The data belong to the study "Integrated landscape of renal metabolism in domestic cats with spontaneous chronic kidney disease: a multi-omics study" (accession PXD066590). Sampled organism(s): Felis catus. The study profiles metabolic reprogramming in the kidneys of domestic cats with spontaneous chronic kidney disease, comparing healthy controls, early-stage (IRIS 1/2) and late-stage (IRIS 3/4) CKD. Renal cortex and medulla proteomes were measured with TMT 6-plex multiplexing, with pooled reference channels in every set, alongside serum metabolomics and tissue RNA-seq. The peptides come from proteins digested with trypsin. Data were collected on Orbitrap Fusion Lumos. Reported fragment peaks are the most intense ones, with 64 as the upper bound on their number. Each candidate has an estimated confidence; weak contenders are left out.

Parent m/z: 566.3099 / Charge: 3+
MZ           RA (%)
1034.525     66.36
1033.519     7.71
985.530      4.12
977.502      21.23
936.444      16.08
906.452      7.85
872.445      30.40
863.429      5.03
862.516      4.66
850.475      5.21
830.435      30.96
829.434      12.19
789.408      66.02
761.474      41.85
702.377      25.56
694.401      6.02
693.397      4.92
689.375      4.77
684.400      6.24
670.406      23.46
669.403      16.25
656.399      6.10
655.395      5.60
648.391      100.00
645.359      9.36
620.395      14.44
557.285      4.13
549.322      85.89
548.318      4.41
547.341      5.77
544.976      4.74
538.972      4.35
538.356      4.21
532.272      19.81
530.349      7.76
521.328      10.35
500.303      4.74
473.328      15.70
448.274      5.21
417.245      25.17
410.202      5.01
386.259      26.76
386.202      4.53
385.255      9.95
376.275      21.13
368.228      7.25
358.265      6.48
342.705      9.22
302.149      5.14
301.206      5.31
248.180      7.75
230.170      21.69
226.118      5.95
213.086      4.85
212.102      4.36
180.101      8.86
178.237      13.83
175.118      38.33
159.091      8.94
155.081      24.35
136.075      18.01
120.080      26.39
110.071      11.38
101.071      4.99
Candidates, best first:
- [+229.1629]-GVYVLM[+15.9949]SGLDLER | 99%
Modified residues: a TMT 6/10/11-plex tag on the N-terminus and oxidation on M6
Elemental formula: C72[13C]4H126N17[15N]O23S
Intensity explained: 55%
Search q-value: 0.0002
Protein: Isovaleryl-CoA dehydrogenase, mitochondrial (IVD, A0ABI7Y7Z3)
Species: Felis catus
Neutral mass: 1695.908 Da
Order not fixed by the main ion series: G1-V2, L11-E12
Ion assignments:
136.08	imm(Y)
175.12	y1
230.17	cleaved tag
358.27	a2
386.20	y7-H2O^2
386.26	b2
417.25	y3
521.33	a3
532.27	y4
544.98	precursor-CH4SO^3
549.32	b3
620.40	a4
645.36	y5
648.39	b4
702.38	y6
761.47	b5
789.41	y7
872.45	y8-CH4SO
936.44	y8
985.53	y9-CH4SO